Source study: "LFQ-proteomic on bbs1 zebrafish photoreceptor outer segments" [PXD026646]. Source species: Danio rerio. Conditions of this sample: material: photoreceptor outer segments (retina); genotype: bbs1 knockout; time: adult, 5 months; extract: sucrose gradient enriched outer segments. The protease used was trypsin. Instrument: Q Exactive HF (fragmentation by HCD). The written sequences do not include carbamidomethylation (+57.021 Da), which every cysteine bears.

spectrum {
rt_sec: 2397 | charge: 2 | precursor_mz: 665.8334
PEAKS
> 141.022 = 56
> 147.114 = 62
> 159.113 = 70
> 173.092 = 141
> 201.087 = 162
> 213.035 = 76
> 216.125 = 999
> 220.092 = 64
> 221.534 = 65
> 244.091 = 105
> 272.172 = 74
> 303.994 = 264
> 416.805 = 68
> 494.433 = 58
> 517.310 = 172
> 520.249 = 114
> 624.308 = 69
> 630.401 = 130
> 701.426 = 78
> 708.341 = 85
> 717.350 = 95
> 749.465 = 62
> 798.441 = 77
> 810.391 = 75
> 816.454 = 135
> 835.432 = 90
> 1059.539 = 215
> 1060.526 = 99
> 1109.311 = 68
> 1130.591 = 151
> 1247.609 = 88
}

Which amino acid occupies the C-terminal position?
It is arginine (R).

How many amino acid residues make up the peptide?
13 amino acid residues.

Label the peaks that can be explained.
1059.539 y10 | 517.310 y4 | 201.087 b2 | 1130.591 y11 | 173.092 a2 | 816.454 y7 | 630.401 y5 | 244.091 internal GGE | 701.426 y6 | 798.441 y7-H2O

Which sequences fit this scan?
#1 AEAGGEDAILQTR: 0.99

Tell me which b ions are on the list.
b2.

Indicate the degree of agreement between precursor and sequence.
Against the calculated m/z of 665.8335, the error is -0.2 ppm.

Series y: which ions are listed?
y4, y5, y6, y7, y10 and y11.